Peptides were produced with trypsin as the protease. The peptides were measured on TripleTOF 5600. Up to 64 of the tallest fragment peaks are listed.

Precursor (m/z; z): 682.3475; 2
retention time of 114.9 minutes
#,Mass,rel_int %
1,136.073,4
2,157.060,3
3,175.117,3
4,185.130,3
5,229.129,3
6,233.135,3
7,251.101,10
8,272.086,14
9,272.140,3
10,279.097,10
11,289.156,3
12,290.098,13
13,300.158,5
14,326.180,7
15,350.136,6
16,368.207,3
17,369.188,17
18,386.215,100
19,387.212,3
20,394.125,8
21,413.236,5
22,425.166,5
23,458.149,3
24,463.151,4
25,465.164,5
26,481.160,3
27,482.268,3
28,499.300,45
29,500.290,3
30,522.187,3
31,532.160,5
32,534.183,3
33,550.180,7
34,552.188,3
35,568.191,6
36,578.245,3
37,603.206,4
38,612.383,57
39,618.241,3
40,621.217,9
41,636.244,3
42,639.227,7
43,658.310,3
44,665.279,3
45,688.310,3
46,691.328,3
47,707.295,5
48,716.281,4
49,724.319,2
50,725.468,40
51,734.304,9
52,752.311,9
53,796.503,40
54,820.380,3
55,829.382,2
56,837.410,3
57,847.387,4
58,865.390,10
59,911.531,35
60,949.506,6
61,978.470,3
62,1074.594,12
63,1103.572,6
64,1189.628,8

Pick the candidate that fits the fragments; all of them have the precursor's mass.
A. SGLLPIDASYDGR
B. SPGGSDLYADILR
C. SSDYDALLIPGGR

(C)
Match counts for b and y ions: 1 for A, 1 for B and 15 for C.

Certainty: secure
What each peak is:
* 136.073 = imm Y
* 157.060 = b2-H2O
* 175.117 = y1
* 185.130 = int(AL)
* 251.101 = int(DY-CO)
* 272.086 = b3-H2O
* 272.140 = y3-NH3
* 279.097 = int(DY)
* 290.098 = b3
* 300.158 = int(DAL)
* 350.136 = int(YDA)
* 368.207 = y4-H2O
* 369.188 = y4-NH3
* 386.215 = y4
* 394.125 = int(DYD)
* 465.164 = int(DYDA)
* 481.160 = int(SDYD)
* 482.268 = y5-NH3
* 499.300 = y5
* 550.180 = b5-H2O
* 568.191 = b5
* 612.383 = y6
* 621.217 = b6-H2O
* 639.227 = b6
* 724.319 = a7
* 725.468 = y7
* 734.304 = b7-H2O
* 752.311 = b7
* 796.503 = y8
* 847.387 = b8-H2O
* 865.390 = b8
* 911.531 = y9
* 978.470 = b9
* 1074.594 = y10
* 1189.628 = y11